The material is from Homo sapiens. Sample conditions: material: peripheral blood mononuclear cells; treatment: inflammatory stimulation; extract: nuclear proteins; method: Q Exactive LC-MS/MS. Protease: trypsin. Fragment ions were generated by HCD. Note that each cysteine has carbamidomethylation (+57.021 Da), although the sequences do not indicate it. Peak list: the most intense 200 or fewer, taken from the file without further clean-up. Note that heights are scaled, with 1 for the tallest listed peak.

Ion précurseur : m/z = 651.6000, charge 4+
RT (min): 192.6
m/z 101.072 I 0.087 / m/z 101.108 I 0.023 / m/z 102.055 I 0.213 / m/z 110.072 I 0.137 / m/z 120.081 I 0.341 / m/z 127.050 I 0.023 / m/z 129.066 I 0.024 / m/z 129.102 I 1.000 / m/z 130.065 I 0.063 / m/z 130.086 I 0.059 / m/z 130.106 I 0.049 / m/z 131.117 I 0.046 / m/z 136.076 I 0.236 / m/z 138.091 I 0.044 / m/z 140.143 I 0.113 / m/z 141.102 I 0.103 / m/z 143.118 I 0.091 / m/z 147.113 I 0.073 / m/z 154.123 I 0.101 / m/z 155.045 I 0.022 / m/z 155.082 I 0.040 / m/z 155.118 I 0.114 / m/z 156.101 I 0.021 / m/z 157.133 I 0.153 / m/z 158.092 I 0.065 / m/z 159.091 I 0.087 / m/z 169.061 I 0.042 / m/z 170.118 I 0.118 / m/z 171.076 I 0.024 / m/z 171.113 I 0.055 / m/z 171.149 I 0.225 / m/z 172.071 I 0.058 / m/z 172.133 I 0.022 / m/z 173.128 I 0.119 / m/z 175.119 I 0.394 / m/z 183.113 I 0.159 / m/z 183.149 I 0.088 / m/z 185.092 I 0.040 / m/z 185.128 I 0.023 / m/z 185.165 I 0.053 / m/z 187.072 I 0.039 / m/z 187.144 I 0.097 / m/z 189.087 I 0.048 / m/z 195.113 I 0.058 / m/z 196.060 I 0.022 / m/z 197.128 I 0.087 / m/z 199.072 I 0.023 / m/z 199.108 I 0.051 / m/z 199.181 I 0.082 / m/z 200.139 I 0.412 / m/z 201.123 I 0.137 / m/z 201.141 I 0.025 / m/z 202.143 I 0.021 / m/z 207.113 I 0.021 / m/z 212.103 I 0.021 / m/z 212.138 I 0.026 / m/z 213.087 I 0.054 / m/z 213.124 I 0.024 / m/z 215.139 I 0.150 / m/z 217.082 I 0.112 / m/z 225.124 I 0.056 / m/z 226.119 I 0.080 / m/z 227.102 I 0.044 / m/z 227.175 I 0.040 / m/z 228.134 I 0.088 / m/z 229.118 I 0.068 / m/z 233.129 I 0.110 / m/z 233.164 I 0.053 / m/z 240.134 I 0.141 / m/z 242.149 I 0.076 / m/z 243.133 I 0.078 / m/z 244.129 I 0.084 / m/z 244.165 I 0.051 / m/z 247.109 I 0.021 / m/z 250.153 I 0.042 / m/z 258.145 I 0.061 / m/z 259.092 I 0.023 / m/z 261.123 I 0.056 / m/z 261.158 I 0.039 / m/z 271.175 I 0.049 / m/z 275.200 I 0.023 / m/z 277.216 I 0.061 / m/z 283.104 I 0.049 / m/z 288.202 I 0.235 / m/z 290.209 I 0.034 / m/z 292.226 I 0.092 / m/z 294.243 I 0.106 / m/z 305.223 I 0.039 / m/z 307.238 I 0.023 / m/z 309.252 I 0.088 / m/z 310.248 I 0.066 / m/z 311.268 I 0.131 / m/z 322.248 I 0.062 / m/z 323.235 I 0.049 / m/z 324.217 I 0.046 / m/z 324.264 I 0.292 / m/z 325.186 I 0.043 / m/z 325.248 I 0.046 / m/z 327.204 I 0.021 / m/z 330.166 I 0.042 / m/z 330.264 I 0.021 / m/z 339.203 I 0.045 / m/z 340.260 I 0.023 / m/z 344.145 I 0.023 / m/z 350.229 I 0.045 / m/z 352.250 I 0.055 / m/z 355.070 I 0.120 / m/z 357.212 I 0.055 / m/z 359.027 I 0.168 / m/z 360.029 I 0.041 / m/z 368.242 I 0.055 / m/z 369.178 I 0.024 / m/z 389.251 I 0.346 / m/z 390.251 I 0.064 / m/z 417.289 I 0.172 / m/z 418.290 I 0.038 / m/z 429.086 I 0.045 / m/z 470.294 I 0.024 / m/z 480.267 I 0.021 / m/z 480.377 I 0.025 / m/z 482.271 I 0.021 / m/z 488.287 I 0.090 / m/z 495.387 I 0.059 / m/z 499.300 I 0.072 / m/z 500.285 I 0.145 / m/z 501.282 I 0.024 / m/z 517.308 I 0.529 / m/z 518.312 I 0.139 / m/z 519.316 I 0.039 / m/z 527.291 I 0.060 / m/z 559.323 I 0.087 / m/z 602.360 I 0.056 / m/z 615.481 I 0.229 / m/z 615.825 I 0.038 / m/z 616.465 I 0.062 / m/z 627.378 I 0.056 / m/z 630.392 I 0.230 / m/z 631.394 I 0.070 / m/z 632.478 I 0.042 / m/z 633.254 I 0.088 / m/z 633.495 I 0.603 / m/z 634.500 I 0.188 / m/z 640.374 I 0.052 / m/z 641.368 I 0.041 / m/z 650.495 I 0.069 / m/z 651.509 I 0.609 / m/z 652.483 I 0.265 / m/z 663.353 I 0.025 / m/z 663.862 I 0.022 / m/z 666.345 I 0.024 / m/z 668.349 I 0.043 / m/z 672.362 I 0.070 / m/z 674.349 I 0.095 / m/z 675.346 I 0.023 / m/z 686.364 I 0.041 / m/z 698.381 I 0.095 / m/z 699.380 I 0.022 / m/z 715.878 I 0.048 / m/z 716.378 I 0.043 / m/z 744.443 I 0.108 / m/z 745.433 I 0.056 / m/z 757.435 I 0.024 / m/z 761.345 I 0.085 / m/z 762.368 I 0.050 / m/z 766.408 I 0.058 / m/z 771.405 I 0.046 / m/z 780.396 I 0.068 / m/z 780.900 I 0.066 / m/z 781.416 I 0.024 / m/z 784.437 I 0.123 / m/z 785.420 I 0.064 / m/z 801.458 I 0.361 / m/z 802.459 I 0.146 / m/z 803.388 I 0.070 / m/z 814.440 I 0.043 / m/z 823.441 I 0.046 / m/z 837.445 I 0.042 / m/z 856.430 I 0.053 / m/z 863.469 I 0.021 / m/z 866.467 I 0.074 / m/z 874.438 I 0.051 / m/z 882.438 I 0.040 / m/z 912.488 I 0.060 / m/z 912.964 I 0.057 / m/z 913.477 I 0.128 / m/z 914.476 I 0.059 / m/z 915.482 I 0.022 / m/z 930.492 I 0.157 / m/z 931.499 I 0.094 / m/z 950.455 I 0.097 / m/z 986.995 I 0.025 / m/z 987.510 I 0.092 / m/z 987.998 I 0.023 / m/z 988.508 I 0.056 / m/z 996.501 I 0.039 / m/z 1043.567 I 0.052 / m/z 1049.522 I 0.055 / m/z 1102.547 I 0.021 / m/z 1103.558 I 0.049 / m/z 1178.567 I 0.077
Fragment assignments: Q immonium = 101.07; a1+ = 101.11; E immonium = 102.06; y1-NH3+ = 158.09; y1+ = 175.12; b3-H2O++ = 185.09; b2-H2O+ = 240.13; y4-H2O++ = 250.15; b2+ = 258.15; y2-NH3+ = 271.18; y2+ = 288.20; int. ISE = 330.17; int. DKL = 357.21; b3-H2O+ = 369.18; y3+ = 389.25; int. DKLL = 470.29; y4-H2O+ = 499.30; y4-NH3+ = 500.29; y4+ = 517.31; y4+ M+1 = 518.31; y4+ M+2 = 519.32; b10++ = 615.83; y5+ = 630.39; y5+ M+1 = 631.39; b5+ = 633.25; b11-H2O++ = 663.35; b11++ = 672.36; b12++ = 715.88; b12++ M+1 = 716.38; y6+ = 744.44; b6+ = 761.35; b13-H2O++ = 771.41; b13++ = 780.40; b13++ M+1 = 780.90; y7-NH3+ = 784.44; y7+ = 801.46; y7+ M+1 = 802.46; b7-H2O+ = 856.43; b7+ = 874.44; y8-H2O+ = 912.49; y8-NH3+ = 913.48; y8-NH3+ M+1 = 914.48; y8-NH3+ M+2 = 915.48; y8+ = 930.49; y8+ M+1 = 931.50; b17++ = 987.00; b8+ = 987.51; b8+ M+1 = 988.51; y9+ = 1043.57; b9+ = 1102.55; b9+ M+1 = 1103.56
Peptide matches:
  KEEMDKLLDKISELEGNLQTLR picked at isotope +1 (0.90)
Modified residues: none | Elemental formula: C111H192N30O39S | Intensity explained: 30% | Bond coverage: 18 of 21 | Source protein: Neurabin-2 (PPP1R9B, Q96SB3) | Location: 791-812 | Protein's organism: Homo sapiens | Precursor neutral mass: 2602.371 Da (M+1 peak) | Stretches of unproven order: K1-E2, E3-D5